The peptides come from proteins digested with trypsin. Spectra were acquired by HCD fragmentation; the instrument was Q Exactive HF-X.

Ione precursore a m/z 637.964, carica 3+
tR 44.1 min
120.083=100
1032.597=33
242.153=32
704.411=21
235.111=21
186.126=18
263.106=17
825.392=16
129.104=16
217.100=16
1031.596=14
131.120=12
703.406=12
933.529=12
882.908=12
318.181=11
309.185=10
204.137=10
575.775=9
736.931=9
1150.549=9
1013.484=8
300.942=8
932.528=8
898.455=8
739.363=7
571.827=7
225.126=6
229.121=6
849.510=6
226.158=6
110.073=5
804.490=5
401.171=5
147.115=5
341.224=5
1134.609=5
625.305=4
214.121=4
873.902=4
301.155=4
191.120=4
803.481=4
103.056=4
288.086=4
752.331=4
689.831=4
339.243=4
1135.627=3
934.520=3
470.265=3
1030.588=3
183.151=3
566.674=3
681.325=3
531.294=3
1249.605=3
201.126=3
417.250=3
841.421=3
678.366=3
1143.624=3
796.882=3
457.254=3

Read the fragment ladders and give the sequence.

The precursor at m/z 637.964 with charge 3+ has a neutral mass of 1910.870 Da.

y series (read from the C-terminus; start 19.018, water plus a proton):
y1 147.115: +128.097 = K
y2 204.137: +57.022 = G
y3 318.181: +114.044 = N
y4 417.250: +99.069 = V
y5 531.294: +114.044 = N
y6 678.366: +147.072 = F
y7 841.421: +163.055 = Y
y8 898.455: +57.034 = G
y9 1013.484: +115.029 = D
y10 1150.549: +137.065 = H
y11 1249.605: +99.056 = V
Gap between the last y ion and the whole peptide (MH+): 662.27 = a gap (residues unknown)

Reading, N- to C-terminus: [662.27 Da]VHDGYFNVNGK (unresolved stretches are given as masses).

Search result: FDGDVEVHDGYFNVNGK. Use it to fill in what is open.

FDGDVE weighs 662.255, for the gap of 662.27.
The peptide's calculated mass is 1910.844 Da.

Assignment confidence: 99%
Marked peaks:
147.115: y1 +K
204.137: y2 +G
318.181: y3 +N
417.250: y4 +V
531.294: y5 +N
678.366: y6 +F
841.421: y7 +Y
898.455: y8 +G
1013.484: y9 +D
1150.549: y10 +H
575.775: y10^2
1249.605: y11 +V
625.305: y11^2
689.831: y12^2 +E
739.363: y13^2 +V
796.882: y14^2 +D
825.392: y15^2 +G
882.908: y16^2 +D
263.106: b2 +FD
129.104: y1-H2O
186.126: y2-H2O
301.155: y3-NH3
681.325: y12-NH3^2
873.902: y16-H2O^2
235.111: a2
201.126: int(VE-CO)
214.121: int(NV)
229.121: int(VE)
288.086: int(DGD)
401.171: int(GDVE)
110.073: imm. H
120.083: imm. F
Another precursor seems to contribute: IQVEVPIGSTTK [z=2] - b2 242.153, b3 341.224, b4 470.265, y7 703.406, y10 1030.588